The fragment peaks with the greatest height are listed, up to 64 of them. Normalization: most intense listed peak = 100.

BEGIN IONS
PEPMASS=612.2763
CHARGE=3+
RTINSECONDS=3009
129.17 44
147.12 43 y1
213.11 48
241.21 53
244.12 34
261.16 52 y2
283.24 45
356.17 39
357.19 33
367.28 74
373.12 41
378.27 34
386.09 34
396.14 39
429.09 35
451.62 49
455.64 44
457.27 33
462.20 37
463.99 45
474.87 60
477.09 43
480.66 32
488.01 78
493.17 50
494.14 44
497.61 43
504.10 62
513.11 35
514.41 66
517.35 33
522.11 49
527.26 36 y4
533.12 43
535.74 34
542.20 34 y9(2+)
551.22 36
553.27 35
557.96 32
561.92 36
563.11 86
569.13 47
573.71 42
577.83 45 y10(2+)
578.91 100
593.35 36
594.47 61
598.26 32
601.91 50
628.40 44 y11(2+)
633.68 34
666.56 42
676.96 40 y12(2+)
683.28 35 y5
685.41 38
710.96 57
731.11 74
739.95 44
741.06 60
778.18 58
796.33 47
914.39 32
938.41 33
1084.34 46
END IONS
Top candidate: EEGS[Phospho]PTAGITERHENK
Conf.: very high, 98%
Molecular formula: C71H116N23O32P
Calculated mass: 1833.7894 Da
Mass error: +9.6 ppm
Matched intensity: 11%
Backbone bonds with an ion: 8 of 15
From protein: Diacylglycerol O-acyltransferase 1 (DGA1, Q08650)
Residues: 14-29
Organism: Saccharomyces cerevisiae
Residues the ladder does not order: E1-S4, G8-E11, H13-E14

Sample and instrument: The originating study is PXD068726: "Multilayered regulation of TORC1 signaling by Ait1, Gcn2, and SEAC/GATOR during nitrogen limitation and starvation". Biological source: Saccharomyces cerevisiae. The sample was digested using trypsin. Spectra were acquired on Orbitrap Fusion Lumos. The fragment scans are low resolution (about ±0.5 m/z).